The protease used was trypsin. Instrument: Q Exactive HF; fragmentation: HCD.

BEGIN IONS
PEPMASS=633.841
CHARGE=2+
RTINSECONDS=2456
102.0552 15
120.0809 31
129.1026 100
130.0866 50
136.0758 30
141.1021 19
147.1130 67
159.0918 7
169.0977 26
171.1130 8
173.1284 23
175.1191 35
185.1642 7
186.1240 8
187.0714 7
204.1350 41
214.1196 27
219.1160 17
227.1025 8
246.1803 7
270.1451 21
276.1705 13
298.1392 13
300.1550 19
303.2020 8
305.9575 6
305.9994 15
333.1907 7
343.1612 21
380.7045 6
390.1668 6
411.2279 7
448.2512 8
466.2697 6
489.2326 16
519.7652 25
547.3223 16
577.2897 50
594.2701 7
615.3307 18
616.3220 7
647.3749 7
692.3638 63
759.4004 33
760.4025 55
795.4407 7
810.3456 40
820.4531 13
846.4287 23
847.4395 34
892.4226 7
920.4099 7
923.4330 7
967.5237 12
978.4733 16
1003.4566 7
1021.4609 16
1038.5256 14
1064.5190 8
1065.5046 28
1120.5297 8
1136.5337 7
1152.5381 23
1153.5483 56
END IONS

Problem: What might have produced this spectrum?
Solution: IGEFKPEYVGK
Confidence in the match: almost certain, 99%
Alternatives: n/a

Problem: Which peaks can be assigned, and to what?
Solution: y1-H2O = 129.1026, y1 = 147.1130, y6 = 692.3638, y1-NH3 = 130.0866, y10 2+ = 577.2897, y2 = 204.1350, F immonium = 120.0809, Y immonium = 136.0758, b3 = 300.1550, internal PEYV = 489.2326, E immonium = 102.0552, y7 = 820.4531, y8 = 967.5237, y3 = 303.2020, b2 = 171.1130, y2-H2O = 186.1240, y4 = 466.2697, internal PEY = 390.1668
Further peaks fit a co-eluting peptide: VNEISETC[Carbamidomethyl]WK (2+, m/z 633.29): b2 = 214.1196, y2 = 333.1907, b3 = 343.1612, y4 = 594.2701, y6 = 810.3456, y7 = 923.4330